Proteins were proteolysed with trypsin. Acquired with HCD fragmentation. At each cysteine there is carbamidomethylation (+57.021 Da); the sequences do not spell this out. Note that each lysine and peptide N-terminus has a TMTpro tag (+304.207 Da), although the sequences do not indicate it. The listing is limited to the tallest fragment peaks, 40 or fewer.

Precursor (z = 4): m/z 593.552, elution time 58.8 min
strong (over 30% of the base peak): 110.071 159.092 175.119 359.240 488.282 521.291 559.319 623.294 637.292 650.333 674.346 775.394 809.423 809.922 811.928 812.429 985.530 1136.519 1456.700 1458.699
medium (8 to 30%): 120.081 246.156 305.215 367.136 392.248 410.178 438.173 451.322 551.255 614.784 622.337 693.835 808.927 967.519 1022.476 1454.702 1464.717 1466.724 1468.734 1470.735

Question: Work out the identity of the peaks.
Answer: y1 (175.119), y2 (246.156), y3 (359.240), y4 (488.282), y5 (559.319), y6 (674.346), y7 (775.394), y9 (985.530), b1 (392.248), b2 (521.291), b3 (650.333), b6 (1022.476), b7 (1136.519), b8++ (637.292), b9++ (693.835), y9-H2O (967.519), a3 (622.337), int(DNH) (367.136), int(ADNH) (438.173), Imm-H (110.071), Imm-W (159.092), intact tag (305.215)

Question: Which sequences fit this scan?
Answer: SEEWADNHLPLTDAELAR
Confidence: 0.99

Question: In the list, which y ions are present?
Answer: y1, y2, y3, y4, y5, y6, y7 and y9.

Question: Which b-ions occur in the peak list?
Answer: b1, b2, b3, b6, b7, b8 and b9.

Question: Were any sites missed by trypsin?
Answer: It has none.

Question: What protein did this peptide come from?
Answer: Perilipin-3 (PLIN3, O60664), residues 196 to 213.